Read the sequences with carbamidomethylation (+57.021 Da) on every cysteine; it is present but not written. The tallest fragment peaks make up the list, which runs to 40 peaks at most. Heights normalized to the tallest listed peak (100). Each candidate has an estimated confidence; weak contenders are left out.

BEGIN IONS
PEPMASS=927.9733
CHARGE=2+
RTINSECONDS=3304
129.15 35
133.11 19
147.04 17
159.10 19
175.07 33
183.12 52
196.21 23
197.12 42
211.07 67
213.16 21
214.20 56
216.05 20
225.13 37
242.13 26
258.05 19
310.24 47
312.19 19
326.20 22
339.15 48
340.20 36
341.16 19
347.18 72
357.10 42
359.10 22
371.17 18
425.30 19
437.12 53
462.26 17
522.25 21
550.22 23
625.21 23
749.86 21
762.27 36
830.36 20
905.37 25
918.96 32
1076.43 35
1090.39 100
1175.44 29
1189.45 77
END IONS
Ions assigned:
y1 +R 175.07
y3 +TA 347.18
y4 +D 462.26
y5 +Y 625.21
y6 +H 762.27
y7 +E[+14.0157] 905.37
y9 +GQ 1090.39
y10 +V 1189.45
y13^2 +PLV 749.86
b2 +QL 242.13
b3 +D 357.10
b2-NH3 225.13
b3-H2O 339.15
b4-NH3 437.12
b5-NH3 550.22
a2 214.20
precursor-H2O^2 918.96
Putative IDs:
1) QLDPLVVGQE[+14.0157]HYDTAR (prob. 90%)
Modifications: methylation on E10
Molecular formula: C81H127N23O27
Error: +2.6 ppm
Intensity explained: 53%

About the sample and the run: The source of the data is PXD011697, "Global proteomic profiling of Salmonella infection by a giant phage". Taxonomy: Salmonella phage SPN3US. Conditions of this sample: material: cells; medium: M9CA medium with glucose. The sample was digested using trypsin. Instrument used: Orbitrap Fusion Lumos. Low-resolution MS/MS; allow 0.5 m/z on fragment masses.